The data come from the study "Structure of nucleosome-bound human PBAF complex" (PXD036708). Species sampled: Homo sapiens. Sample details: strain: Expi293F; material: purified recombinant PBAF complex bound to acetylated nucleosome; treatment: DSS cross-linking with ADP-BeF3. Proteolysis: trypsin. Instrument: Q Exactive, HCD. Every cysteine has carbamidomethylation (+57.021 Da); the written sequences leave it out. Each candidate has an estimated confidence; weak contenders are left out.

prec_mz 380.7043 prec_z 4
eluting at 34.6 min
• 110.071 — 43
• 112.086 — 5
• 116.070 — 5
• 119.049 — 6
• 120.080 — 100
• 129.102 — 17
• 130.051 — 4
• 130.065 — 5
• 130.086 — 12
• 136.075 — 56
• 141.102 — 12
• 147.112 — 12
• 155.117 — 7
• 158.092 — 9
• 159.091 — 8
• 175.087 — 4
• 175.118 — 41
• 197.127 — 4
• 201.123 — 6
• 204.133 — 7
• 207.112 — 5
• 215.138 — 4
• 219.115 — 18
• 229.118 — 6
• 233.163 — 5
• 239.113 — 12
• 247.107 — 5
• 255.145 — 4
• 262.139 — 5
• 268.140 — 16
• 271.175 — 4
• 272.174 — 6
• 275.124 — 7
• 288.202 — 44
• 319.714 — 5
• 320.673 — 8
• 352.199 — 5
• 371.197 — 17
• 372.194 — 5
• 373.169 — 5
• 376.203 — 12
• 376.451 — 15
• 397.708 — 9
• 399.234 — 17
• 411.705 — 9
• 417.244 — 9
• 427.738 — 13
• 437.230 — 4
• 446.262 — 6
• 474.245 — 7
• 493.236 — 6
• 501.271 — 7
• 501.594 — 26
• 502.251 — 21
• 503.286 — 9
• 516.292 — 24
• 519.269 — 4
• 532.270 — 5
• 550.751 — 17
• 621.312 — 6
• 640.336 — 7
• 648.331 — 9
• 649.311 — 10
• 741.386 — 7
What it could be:
#1 QRFSFITHLQDK (99%)
Elemental formula: C69H106N20O19
Error: -4.1 ppm
Matched intensity: 43%
Backbone bonds with an ion: 7 of 11
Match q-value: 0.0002
Organism: Homo sapiens
Observed mass: 1518.788 Da
Residues the ladder does not order: Q1-S4, L9-Q10
Annotation:
ion	m/z
immonium H	110.07
immonium R-NH3	112.09
immonium F	120.08
y1-H2O	129.10
y1-NH3	130.09
y1	147.11
IT-H2O internal	197.13
IT internal	215.14
TH internal	239.11
y2	262.14
b2-NH3	268.14
y5(2+)	320.67
ITH internal	352.20
y6(2+)	371.20
y3-NH3	373.17
precursor-H2O(4+)	376.20
precursor-NH3(4+)	376.45
y7(2+)	427.74
y8(2+)	501.27
y4	503.29
b4	519.27
y5	640.34
b5-NH3	649.31
y6	741.39